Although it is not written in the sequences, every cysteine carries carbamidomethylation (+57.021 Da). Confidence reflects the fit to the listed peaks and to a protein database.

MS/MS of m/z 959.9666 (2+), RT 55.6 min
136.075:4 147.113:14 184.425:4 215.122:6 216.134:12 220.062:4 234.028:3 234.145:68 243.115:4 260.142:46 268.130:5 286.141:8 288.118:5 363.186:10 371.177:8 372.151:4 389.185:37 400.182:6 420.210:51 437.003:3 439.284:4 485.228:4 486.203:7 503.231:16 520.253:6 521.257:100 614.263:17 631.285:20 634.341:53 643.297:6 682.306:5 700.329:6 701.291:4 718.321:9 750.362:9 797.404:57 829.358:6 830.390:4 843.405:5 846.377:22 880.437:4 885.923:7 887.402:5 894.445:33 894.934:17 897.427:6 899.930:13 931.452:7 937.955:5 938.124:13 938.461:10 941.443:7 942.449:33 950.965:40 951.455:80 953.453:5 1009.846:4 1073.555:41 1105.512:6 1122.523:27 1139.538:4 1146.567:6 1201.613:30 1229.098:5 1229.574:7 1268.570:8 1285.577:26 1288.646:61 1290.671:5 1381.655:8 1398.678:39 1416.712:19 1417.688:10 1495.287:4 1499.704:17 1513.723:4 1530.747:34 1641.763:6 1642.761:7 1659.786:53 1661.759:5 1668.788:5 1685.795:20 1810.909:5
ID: MKENQSQIYYITGESK, probability 0.99
Modified residues: none
Chemical formula: C83H131N21O29S
Share of listed intensity explained: 85%
Backbone bonds with an ion: 14 of 15
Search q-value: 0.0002
From protein: Heat shock protein 90 (WBGene00107635, A0A8R1YC69)
Precursor neutral mass: 1917.919 Da
Residues whose order the peaks leave open: I8-Y9
Identified fragments: 136.075 immonium Y | 147.113 y1 | 216.134 y2-H2O | 234.145 y2 | 243.115 b2-NH3 | 260.142 b2 | 288.118 internal-TGE | 363.186 y3 | 371.177 b3-H2O | 372.151 internal-ENQ | 389.185 b3 | 420.210 y4 | 486.203 b4-NH3 | 503.231 b4 | 521.257 y5 | 614.263 b5-NH3 | 631.285 b5 | 634.341 y6 | 643.297 b10++ | 701.291 b6-NH3 | 718.321 b6 | 750.362 b12++ | 797.404 y7 | 829.358 b7-NH3 | 830.390 y14++ | 843.405 b14++ | 846.377 b7 | 885.923 y15-NH3++ | 894.445 y15++ | 941.443 b8-H2O | 942.449 b8-NH3 | 950.965 prec-H2O++ | 951.455 prec-NH3++ | 1073.555 y9 | 1105.512 b9-NH3 | 1122.523 b9 | 1201.613 y10 | 1268.570 b10-NH3 | 1285.577 b10 | 1288.646 y11 | 1381.655 b11-NH3 | 1398.678 b11 | 1416.712 y12 | 1499.704 b12 | 1513.723 y13-NH3 | 1530.747 y13 | 1641.763 y14-H2O | 1642.761 y14-NH3 | 1659.786 y14 | 1685.795 b14

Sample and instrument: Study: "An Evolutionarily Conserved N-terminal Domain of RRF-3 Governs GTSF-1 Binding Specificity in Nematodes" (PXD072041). The study's record names Caenorhabditis briggsae and Pristionchus pacificus. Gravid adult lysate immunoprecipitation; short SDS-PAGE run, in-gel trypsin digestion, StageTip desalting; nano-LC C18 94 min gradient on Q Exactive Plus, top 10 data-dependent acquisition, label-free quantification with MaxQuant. Sample details: material: whole animals (gravid adults); genotype: wild type; treatment: IgG control (rabbit IgG); time: adult; extract: immunoprecipitation. The protein sample was treated with trypsin for digestion. The fragmentation method was HCD, and the measurements were made on Q Exactive Plus.